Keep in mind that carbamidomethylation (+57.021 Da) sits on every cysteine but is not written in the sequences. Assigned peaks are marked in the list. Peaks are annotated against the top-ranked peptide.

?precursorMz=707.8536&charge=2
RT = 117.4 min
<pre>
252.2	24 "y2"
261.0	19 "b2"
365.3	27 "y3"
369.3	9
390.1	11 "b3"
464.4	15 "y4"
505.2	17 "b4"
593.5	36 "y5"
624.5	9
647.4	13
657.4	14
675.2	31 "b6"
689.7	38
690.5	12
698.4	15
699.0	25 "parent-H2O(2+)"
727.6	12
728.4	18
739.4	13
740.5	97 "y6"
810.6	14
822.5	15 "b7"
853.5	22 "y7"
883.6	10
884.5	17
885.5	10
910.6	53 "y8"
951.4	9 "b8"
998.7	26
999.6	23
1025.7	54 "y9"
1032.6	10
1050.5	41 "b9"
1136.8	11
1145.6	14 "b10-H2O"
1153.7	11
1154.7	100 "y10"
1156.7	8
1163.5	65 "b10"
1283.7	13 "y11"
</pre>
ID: MEEDGLFEVLPK(+8) [firm]
Theoretical neutral mass: 1413.6941 Da
Precursor mass error: -1.0 ppm
Bonds covered: 10 of 11
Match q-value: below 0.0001
Species: Staphylococcus aureus
Measured neutral mass: 1413.693 Da
Residues whose order the peaks leave open: P11-K12

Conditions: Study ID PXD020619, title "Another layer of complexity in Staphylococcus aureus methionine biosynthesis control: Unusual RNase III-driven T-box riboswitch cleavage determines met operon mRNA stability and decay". Species: Staphylococcus aureus subsp. aureus str. Newman. Digested with trypsin. Fragmentation was done with CID. Expect fragment mass errors of up to 0.5 m/z.